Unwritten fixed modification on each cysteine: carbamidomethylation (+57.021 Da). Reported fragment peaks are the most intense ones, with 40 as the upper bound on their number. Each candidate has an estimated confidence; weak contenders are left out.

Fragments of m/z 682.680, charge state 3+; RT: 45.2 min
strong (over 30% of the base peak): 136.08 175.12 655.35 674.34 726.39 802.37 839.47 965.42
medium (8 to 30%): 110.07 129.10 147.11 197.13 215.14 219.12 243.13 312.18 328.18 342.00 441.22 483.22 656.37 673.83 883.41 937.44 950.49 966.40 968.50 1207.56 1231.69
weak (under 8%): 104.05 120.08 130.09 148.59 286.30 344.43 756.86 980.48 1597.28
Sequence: VSREDSQYLELATLEHR
Estimated confidence: 99%
Other candidates: nothing close
PTMs: none; Theoretical neutral mass: 2045.0178 Da; Backbone bonds with an ion: 8 of 16; Source protein: Mitochondrial potassium channel (CCDC51, Q96ER9); Protein positions: 140-156; Organism: Homo sapiens
Fragment matches: {"immonium Y": 136.08, "b7": 802.37, "y6": 726.39, "b8": 965.42, "y7": 839.47, "y1": 175.12, "y5": 655.35, "y2": 312.18, "a8": 937.44, "y3": 441.22, "b10": 1207.56, "immonium H": 110.07, "internal TL": 215.14, "y5 2+": 328.18, "internal TL-H2O": 197.13, "internal LE": 243.13, "b8 2+": 483.22}

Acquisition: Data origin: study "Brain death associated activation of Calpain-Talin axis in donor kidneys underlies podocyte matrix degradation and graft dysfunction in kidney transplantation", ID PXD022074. The origin of the sample is Homo sapiens. Sample details: run type: fraction series; material: kidney cortex biopsy, pooled; fraction: gel slice 15. Proteolysis: trypsin. MS instrument: Q Exactive HF.